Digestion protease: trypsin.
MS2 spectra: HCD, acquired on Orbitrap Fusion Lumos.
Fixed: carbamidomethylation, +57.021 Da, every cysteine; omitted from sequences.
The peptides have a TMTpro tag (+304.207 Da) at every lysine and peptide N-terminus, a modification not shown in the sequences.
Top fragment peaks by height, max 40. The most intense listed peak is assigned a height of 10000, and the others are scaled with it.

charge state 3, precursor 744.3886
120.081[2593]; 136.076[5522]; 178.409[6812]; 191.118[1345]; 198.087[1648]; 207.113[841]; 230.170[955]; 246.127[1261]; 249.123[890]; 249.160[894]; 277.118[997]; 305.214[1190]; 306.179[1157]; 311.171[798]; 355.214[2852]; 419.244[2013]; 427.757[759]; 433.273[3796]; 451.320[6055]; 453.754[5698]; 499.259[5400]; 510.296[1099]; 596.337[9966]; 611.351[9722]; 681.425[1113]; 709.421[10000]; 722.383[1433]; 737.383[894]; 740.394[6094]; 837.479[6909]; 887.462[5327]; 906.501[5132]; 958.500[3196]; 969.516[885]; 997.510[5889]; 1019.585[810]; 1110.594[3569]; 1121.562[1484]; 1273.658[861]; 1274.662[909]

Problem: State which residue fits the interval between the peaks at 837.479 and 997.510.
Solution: The spacing of 160.031 matches cysteine (C) with carbamidomethylation, whose residue mass is 160.031.

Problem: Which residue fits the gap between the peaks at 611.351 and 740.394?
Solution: Spacing 129.043 -> glutamate (E), residue mass 129.043.

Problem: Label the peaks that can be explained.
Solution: y1 +K at 451.32; y2 +C at 611.35; y2(2+) at 306.18; y3 +E at 740.39; y4 +F at 887.46; y5 +A at 958.50; y6 +Y at 1121.56; b1 +Q at 433.27; b2 +Y at 596.34; b3 +I at 709.42; b4 +Q at 837.48; b5 +C at 997.51; b6 +L at 1110.59; b7 +Y at 1273.66; y3-H2O at 722.38; a3 at 681.43; a5 at 969.52; int. FE-CO at 249.12; int. FE at 277.12; imm F at 120.08; imm Y at 136.08; tag ion at 305.21; b7 M+1 at 1274.66

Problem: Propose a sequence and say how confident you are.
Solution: QYIQCLYAFECK
Chance of being right: 0.99

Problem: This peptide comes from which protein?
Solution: AT-rich interactive domain-containing protein 1A (ARID1A, O14497), residues 1095 to 1106.

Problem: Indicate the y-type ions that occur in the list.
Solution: y1, y2, y3, y4, y5 and y6.

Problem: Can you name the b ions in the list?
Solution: b1, b2, b3, b4, b5, b6 and b7.